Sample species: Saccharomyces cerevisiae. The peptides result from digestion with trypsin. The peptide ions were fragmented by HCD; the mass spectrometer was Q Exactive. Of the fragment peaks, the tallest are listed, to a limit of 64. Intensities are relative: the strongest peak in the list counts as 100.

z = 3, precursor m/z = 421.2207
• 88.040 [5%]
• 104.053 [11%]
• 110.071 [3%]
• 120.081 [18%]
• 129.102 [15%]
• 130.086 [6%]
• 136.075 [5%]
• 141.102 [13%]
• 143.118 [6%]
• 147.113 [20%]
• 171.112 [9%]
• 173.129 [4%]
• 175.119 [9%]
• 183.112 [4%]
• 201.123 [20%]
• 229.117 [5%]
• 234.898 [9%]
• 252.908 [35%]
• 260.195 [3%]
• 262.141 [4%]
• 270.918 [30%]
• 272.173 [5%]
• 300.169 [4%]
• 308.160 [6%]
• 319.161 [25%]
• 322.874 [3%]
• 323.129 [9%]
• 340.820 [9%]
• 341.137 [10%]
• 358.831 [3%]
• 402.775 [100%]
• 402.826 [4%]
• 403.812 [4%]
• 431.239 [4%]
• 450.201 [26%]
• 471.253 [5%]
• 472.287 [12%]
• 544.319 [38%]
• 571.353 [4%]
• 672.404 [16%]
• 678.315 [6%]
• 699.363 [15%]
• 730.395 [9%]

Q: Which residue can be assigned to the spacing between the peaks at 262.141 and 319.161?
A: The spacing of 57.020 matches glycine (G), whose residue mass is 57.021.

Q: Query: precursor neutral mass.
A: 1260.640 Da, from (m/z − 1.00728) × 3.

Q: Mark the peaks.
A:
147.113: y1 +K
262.141: y2 +D
319.161: y3 +G
450.201: y4 +M
678.315: y6 +DI
471.253: b4
699.363: b6 +LD
129.102: y1-H2O
130.086: y1-NH3
88.040: Imm-D
104.053: Imm-M

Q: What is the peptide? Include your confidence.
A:
  KNVELDIMGDK	99%

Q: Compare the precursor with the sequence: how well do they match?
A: Theoretical m/z 421.2201; mass error +1.5 ppm.

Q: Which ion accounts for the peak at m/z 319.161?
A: The peak at m/z 319.161 belongs to y3, i.e. the last 3 residues (GDK), charge 1+.

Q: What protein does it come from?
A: Ribosome biogenesis protein RPF2 (RPF2, P36160), residues 261 to 271.

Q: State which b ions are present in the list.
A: b4 and b6.